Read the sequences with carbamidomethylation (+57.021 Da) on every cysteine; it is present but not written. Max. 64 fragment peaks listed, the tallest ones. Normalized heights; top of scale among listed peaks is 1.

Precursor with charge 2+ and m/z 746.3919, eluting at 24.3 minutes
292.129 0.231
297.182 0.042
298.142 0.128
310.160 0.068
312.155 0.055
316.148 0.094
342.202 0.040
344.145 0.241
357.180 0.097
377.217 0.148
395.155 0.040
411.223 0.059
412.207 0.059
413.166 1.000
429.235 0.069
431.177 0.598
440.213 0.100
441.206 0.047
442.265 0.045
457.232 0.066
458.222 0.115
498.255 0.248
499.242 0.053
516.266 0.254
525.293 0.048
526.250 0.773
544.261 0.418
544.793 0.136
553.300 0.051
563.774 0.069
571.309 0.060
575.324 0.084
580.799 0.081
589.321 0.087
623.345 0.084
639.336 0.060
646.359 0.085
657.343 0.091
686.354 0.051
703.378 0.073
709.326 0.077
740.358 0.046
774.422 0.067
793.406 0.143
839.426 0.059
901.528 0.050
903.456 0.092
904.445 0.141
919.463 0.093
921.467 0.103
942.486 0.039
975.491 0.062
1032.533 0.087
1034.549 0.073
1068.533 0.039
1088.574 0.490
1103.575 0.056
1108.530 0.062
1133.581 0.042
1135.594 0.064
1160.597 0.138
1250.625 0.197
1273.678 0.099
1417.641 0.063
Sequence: LQDTIQGFKEIAE
Certainty: confident
Elemental formula: C66H106N16O23
Precursor error: +5.1 ppm
Bond coverage: 8 of 12
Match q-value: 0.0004
Source protein: ATP synthase subunit beta (atpD, Q1CX36)
Taxon: Myxococcus xanthus
Measured neutral mass: 1490.769 Da
Identified fragments:
292.129 0.231 ?
297.182 0.042 ?
298.142 0.128 ?
310.160 0.068 ?
312.155 0.055 ?
316.148 0.094 ?
342.202 0.040 ?
344.145 0.241 ?
357.180 0.097 b3
377.217 0.148 ?
395.155 0.040 ?
411.223 0.059 ?
412.207 0.059 ?
413.166 1.000 ?
429.235 0.069 ?
431.177 0.598 ?
440.213 0.100 b4-H2O
441.206 0.047 ?
442.265 0.045 ?
457.232 0.066 ?
458.222 0.115 b4
498.255 0.248 ?
499.242 0.053 ?
516.266 0.254 ?
525.293 0.048 ?
526.250 0.773 ?
544.261 0.418 ?
544.793 0.136 ?
553.300 0.051 b5-H2O
563.774 0.069 ?
571.309 0.060 b5
575.324 0.084 ?
580.799 0.081 b10(2+)
589.321 0.087 y5
623.345 0.084 ?
639.336 0.060 ?
646.359 0.085 ?
657.343 0.091 ?
686.354 0.051 ?
703.378 0.073 ?
709.326 0.077 ?
740.358 0.046 ?
774.422 0.067 ?
793.406 0.143 y7
839.426 0.059 ?
901.528 0.050 ?
903.456 0.092 b8
904.445 0.141 y8-NH3
919.463 0.093 ?
921.467 0.103 y8
942.486 0.039 ?
975.491 0.062 ?
1032.533 0.087 ?
1034.549 0.073 y9
1068.533 0.039 ?
1088.574 0.490 ?
1103.575 0.056 ?
1108.530 0.062 ?
1133.581 0.042 ?
1135.594 0.064 y10
1160.597 0.138 b10
1250.625 0.197 y11
1273.678 0.099 b11
1417.641 0.063 ?

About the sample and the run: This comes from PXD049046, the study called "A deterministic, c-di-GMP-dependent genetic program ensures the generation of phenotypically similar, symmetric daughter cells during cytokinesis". The sample derives from Myxococcus xanthus. The proteins underwent trypsin digestion. The measurements used Orbitrap Exploris 480 as the mass spectrometer and HCD for fragmentation.